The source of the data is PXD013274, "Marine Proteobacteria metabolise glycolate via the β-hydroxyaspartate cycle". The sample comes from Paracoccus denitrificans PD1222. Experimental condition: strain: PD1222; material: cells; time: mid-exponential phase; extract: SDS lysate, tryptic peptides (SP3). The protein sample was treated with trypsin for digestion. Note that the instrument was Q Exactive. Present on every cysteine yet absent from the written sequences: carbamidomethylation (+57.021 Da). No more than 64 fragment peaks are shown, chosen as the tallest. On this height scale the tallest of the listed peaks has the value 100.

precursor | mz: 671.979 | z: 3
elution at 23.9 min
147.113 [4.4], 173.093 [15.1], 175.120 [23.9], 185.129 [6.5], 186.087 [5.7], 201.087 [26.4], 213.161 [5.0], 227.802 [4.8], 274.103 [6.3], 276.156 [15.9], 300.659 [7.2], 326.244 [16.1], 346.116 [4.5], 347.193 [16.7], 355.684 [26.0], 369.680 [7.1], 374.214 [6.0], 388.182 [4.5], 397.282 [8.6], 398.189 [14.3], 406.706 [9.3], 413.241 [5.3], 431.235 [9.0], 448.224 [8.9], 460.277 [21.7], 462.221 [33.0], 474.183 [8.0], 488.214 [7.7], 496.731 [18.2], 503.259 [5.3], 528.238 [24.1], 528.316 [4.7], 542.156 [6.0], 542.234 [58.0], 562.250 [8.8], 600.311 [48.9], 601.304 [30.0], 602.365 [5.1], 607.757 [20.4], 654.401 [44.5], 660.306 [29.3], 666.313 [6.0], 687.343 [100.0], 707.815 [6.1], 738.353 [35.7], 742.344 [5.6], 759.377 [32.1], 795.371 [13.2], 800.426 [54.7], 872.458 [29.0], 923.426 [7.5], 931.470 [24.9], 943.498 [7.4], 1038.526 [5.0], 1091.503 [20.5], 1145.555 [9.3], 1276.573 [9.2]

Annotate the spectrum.
| m/z | ion |
|---|---|
| 175.12 | y1 +R |
| 374.21 | y3 +AQ |
| 503.26 | y4 +E |
| 600.31 | y5 +P |
| 300.66 | y5^2 |
| 687.34 | y6 +S |
| 800.43 | y7 +I |
| 931.47 | y8 +M |
| 1091.50 | y9 +C |
| 1276.57 | y11 +GQ |
| 488.21 | b4 |
| 601.30 | b5 +L |
| 738.35 | b6 +H |
| 369.68 | b6^2 |
| 795.37 | b7 +G |
| 398.19 | b7^2 |
| 923.43 | b8 +Q |
| 462.22 | b8^2 |
| 542.23 | b9^2 +C |
| 607.76 | b10^2 +M |
| 707.82 | b12^2 +IS |
| 666.31 | prec-NH3^3 |
| 173.09 | internal EA-CO |
| 186.09 | internal GQ |
| 201.09 | internal EA |
| 346.12 | internal GQC |

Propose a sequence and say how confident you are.
SDRELHGQCMISPEAQR
Confidence: 99%
Other contenders: none